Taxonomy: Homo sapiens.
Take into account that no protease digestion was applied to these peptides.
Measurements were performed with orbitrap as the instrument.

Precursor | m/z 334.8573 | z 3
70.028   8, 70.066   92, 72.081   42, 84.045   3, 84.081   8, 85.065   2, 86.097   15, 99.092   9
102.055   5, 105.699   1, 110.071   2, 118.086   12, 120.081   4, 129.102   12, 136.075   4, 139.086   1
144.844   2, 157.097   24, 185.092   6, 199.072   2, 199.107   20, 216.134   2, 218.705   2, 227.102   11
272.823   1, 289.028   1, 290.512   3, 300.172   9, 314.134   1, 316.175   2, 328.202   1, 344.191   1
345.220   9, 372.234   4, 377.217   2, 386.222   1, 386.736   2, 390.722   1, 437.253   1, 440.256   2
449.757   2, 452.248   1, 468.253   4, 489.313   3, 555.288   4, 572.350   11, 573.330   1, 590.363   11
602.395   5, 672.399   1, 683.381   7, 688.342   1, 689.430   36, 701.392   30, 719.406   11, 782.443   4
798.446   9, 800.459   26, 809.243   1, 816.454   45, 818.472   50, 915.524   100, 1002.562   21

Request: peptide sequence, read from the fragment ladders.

The precursor appears at m/z 334.8573 with charge 3+; its neutral mass is 1001.550 Da.

y fragments, read from the C-terminus, starting with one water and one proton (19.018):
y1 118.086: +99.068 = V
y? 489.313: +371.227 = residues left unassigned
y? 602.395: +113.082 = L/I
y? 689.430: +87.035 = S
y? 818.472: +129.042 = E
y? 915.524: +97.052 = P
Subtracting the last y ion from MH+: 87.03 = S

In the b series, reading runs from the N-terminus and begins at a proton (1.007):
b2 185.092: +184.085 = a mass that would fit P + S
b3 314.134: +129.042 = E

That gives SPESL<gap 371.227>V; these steps do not settle the rest. Read L as L or I.

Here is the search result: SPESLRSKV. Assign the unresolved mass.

- RSK: calculated 371.228, observed 371.227
Its calculated mass is 1001.551 Da, and the precursor gives 1001.550.

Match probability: 99%
Peak assignments: 118.086 -> y1 | 489.313 -> y4 | 602.395 -> y5 | 689.430 -> y6 | 345.220 -> y6(2+) | 818.472 -> y7 | 915.524 -> y8 | 185.092 -> b2 | 314.134 -> b3 | 672.399 -> y6-17 | 800.459 -> y7-18 | 449.757 -> y8-17(2+) | 157.097 -> a2 | 1002.562 -> precursor | 199.107 -> int. PE-28 | 216.134 -> int. SK | 227.102 -> int. PE | 372.234 -> int. RSK | 70.066 -> imm P | 72.081 -> imm V | 84.045 -> imm E-18 | 84.081 -> imm K-17 | 86.097 -> imm L/I | 102.055 -> imm E